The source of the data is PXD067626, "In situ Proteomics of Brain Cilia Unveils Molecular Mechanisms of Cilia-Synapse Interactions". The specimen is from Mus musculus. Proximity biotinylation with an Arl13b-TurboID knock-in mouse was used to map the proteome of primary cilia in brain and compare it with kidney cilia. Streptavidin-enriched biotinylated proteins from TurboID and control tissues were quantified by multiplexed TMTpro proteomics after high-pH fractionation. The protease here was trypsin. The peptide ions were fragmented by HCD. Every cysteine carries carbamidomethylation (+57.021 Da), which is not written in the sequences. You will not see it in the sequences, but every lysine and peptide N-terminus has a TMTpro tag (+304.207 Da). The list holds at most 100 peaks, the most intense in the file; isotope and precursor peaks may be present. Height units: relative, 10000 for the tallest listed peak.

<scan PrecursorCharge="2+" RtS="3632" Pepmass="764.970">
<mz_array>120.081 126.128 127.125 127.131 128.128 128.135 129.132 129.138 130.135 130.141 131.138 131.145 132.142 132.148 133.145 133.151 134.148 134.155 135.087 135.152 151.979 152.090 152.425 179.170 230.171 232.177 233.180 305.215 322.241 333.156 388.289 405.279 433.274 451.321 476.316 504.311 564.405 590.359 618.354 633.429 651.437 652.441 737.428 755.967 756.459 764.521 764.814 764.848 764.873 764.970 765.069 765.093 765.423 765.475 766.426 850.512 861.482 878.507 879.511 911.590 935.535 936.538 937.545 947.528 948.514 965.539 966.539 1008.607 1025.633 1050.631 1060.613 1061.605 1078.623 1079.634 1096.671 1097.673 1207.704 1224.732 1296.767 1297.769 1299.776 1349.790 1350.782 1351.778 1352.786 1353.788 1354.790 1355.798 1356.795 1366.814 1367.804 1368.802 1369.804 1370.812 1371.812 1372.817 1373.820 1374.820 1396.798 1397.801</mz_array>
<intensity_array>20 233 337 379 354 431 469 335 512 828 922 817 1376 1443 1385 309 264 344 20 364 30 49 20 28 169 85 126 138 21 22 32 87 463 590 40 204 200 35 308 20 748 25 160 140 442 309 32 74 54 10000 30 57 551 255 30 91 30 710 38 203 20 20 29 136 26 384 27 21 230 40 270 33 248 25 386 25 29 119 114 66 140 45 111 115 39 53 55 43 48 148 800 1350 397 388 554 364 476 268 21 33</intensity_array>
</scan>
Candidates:
- QANFISIK | 0.99
Modified residues: only the fixed ones
Formula: C58[13C]14H119N13[15N]4O18
Calculated mass: 1527.9270 Da
Explained intensity: 78%
Backbone bonds with an ion: 6 of 7
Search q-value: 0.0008
From protein: Transitional endoplasmic reticulum ATPase (Vcp, Q01853)
Taxon: Mus musculus
Neutral mass: 1527.925 Da
Fragment ions: 451.321 y1, 564.405 y2, 651.437 y3, 911.590 y5, 1025.633 y6, 1096.671 y7, 433.274 b1, 504.311 b2, 618.354 b3, 878.507 b5, 965.539 b6, 1078.623 b7, 633.429 y3-H2O, 1008.607 y6-NH3, 861.482 b5-NH3, 947.528 b6-H2O, 948.514 b6-NH3, 1060.613 b7-H2O, 405.279 a1, 476.316 a2, 590.359 a3, 850.512 a5, 937.545 a6, 1050.631 a7, 755.967 parent-H2O++, 756.459 parent-NH3++, 764.970 parent++, 333.156 internal ANF, 120.081 imm. F, 305.215 whole tag, 126.128 reporter, 127.125 reporter, 127.131 reporter, 128.128 reporter, 128.135 reporter, 129.132 reporter, 129.138 reporter, 130.135 reporter, 130.141 reporter, 131.138 reporter, 131.145 reporter, 132.142 reporter, 132.148 reporter, 133.145 reporter, 133.151 reporter, 134.148 reporter, 134.155 reporter, 135.152 reporter, 652.441 y3 isotope, 879.511 b5 isotope, 966.539 b6 isotope, 1079.634 b7 isotope, 1097.673 y7 isotope